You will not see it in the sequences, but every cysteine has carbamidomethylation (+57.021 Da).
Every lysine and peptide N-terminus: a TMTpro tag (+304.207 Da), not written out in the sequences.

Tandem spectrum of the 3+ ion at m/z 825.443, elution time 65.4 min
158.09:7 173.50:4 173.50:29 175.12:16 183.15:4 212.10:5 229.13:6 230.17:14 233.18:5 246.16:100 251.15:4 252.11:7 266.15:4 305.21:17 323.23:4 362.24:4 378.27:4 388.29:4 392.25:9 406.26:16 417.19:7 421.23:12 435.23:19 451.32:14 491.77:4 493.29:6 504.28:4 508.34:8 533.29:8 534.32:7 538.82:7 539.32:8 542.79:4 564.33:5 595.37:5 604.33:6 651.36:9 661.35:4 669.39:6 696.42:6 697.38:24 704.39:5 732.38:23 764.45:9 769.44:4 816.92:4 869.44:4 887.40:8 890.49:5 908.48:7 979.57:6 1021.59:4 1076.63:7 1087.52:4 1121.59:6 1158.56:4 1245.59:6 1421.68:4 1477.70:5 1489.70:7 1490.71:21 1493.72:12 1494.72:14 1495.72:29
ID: SPDGAHLTWEPPSVTSGK
Reliability: high
Other candidates: none
Modified residues: only the fixed ones
Monoisotopic mass: 2473.3098 Da
Explained intensity: 25%
Backbone bonds with an ion: 12 of 17
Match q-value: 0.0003
Taxon: Rattus norvegicus
Labelled peaks:
- b5+, 732.38
- b6++, 435.23
- cleaved tag, 305.21
- y1+, 451.32
- b1+, 392.25
- b8-H2O++, 533.29
- y8++ 13C, 539.32
- y2+, 508.34
- y8++, 538.82
- y8+, 1076.63
- y4+, 696.42
- b3+, 604.33
- y7+, 979.57
- y3+, 595.37
- a5+, 704.39
- b4+, 661.35
- b7++, 491.77
- b6+, 869.44

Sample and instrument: Species sampled: Rattus norvegicus. Conditions of this sample: material: whole brain. The protein sample was treated with trypsin for digestion. Mass spectrometer Orbitrap Fusion, fragmentation HCD.